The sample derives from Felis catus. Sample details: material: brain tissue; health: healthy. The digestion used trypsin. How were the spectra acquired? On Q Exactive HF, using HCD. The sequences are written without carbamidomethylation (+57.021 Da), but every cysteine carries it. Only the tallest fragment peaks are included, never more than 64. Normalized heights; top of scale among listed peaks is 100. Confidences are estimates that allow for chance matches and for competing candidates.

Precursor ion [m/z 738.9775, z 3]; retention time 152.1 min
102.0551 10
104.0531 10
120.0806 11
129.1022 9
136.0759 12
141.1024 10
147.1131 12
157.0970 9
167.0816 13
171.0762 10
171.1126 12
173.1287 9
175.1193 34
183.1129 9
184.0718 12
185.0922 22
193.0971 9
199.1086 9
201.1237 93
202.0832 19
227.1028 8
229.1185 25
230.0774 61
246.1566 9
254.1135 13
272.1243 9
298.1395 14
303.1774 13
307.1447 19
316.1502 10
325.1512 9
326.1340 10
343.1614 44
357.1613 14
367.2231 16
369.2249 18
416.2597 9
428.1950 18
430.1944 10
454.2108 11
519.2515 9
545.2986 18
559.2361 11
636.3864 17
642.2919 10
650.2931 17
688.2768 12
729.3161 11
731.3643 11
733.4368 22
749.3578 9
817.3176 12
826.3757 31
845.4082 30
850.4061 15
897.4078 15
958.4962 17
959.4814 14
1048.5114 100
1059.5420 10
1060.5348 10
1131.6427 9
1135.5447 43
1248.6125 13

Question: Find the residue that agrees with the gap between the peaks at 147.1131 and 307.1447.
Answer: The spacing comes out at 160.0316. That corresponds to cysteine (C) with carbamidomethylation, residue mass 160.0306.

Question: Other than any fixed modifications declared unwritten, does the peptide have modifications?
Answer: None.

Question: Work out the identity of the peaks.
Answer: imm E (102.0551); imm M (104.0531); imm F (120.0806); y(1)-18 (129.1022); y(1) (147.1131); y(2) (307.1447); b(3) (357.1613); b(4) (428.1950); y(3) (454.2108); b(5) (559.2361); y(5) (642.2919); b(6) (688.2768); y(6) (729.3161); b(7) (817.3176); y(7) (826.3757); y(8) (897.4078)

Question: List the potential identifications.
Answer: CPVAMEEADDTVAPSSTFCK
Estimated probability: 0.99
Could also be: none in contention
Probably co-isolated: NDLSPTTVMSEGAR/2 at m/z 739.35, with y(1) (175.1193); b(2) (230.0774); y(2) (246.1566); y(3) (303.1774); b(3) (343.1614); b(4) (430.1944); y(5) (519.2515); y(6) (650.2931); y(7) (749.3578); y(8) (850.4061); y(10) (1048.5114); y(11) (1135.5447)